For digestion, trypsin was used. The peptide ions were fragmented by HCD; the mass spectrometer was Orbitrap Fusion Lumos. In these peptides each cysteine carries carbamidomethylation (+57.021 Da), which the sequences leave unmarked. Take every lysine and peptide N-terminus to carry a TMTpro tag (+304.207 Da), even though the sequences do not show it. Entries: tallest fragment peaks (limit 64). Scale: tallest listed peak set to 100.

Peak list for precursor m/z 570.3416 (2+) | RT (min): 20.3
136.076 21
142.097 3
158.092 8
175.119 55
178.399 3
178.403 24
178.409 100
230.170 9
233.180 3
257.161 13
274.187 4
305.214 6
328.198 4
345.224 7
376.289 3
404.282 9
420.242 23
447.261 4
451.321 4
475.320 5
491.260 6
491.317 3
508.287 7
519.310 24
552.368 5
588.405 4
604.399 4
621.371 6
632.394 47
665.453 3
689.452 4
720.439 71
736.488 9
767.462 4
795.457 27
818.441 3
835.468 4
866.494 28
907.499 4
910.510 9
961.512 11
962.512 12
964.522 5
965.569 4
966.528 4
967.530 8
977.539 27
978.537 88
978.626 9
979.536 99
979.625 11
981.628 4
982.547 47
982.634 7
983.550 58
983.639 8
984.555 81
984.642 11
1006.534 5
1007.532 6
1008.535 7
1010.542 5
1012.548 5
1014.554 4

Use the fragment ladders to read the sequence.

The neutral mass is 1138.669 Da for the 2+ precursor at m/z 570.3416.

y fragments, read from the C-terminus, starting with one water and one proton (19.018):
y1 175.119: +156.101 = R
y2 274.187: +99.068 = V
y3 345.224: +71.037 = A
y4 508.287: +163.063 = Y
y5 621.371: +113.084 = L/I
y6 720.439: +99.068 = V
What is left from the last y ion to MH+: 419.24 = D with the terminal +304.21

b fragments, read from the N-terminus, starting with one proton (1.007):
b1 420.242: +419.235 = D with the terminal +304.21
b2 519.310: +99.068 = V
b3 632.394: +113.084 = L/I
b4 795.457: +163.063 = Y
b5 866.494: +71.037 = A
b6 965.569: +99.075 = V
From: last b ion; to: whole peptide (MH+ - H2O); difference: 156.10 = R

The assignment is DVIYAVR, and calculation gives its mass as 1138.667 Da. The ladders do not distinguish L from I.

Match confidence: firm, 99%
Explained peaks:
y1: 175.119
y2: 274.187
y3: 345.224
y4: 508.287
y5: 621.371
y6: 720.439
b1: 420.242
b2: 519.310
b3: 632.394
b4: 795.457
b5: 866.494
b6: 965.569
y1-NH3: 158.092
y2-NH3: 257.161
y3-NH3: 328.198
y4-NH3: 491.260
a2: 491.317
a3: 604.399
a4: 767.462
int(VIYA): 447.261
immonium Y: 136.076
cleaved tag: 305.214